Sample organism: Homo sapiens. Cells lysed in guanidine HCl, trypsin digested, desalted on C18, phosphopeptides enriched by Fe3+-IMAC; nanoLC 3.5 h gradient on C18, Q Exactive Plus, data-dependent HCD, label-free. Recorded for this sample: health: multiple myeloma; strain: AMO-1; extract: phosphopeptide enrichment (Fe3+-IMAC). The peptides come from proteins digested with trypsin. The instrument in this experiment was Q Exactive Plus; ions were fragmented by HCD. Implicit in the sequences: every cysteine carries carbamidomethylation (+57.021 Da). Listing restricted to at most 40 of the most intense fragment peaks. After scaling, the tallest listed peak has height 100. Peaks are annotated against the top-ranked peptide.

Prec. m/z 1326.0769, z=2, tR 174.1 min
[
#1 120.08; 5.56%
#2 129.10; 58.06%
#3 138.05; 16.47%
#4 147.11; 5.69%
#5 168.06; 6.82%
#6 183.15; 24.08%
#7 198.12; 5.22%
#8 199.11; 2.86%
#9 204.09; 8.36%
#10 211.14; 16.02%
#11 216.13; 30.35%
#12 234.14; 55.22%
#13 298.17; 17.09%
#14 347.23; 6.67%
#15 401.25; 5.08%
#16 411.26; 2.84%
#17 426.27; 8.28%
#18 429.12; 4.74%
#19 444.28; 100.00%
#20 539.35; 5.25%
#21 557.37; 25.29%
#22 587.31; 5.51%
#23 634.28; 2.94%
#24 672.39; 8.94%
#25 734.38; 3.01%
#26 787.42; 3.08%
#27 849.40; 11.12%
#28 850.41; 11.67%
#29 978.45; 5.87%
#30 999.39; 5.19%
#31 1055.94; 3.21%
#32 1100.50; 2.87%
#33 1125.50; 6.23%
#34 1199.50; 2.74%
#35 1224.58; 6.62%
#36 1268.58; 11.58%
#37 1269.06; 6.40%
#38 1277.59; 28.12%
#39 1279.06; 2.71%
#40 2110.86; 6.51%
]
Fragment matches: 147.11 y1+ +K | 234.14 y2+ +S | 347.23 y3+ +I | 444.28 y4+ +P | 557.37 y5+ +L | 672.39 y6+ +D | 787.42 y7+ +D | 216.13 b2+ +SK | 401.25 b4+ +KG | 587.31 b6+ +GE | 734.38 b7+ +F | 849.40 b8+ +D | 978.45 b9+ +E | 1224.58 b11+ +FV | 129.10 y1-H2O+ | 426.27 y4-H2O+ | 539.35 y5-H2O+ | 1100.50 y10-H3PO4+ | 198.12 b2-H2O+ | 199.11 b2-NH3+ | 183.15 LP-CO internal | 211.14 LP internal | 298.17 PIS internal | 411.26 LPIS internal | 120.08 F immonium | 850.41 b8+ iso1
ID: SKKGGEFDEFVNDDT(ph)DDDLPISK
Reliability: almost certain
PTMs: phosphorylation on T15; Calculated mass: 2650.1324 Da; Mass error: +2.6 ppm; Source protein: RNA polymerase-associated protein CTR9 homolog (CTR9, Q6PD62); Taxon: Homo sapiens; Neutral mass: 2650.139 Da; Residues whose order the peaks leave open: S1-K2, K3-G4, G5-E6, F10-V11, N12-D16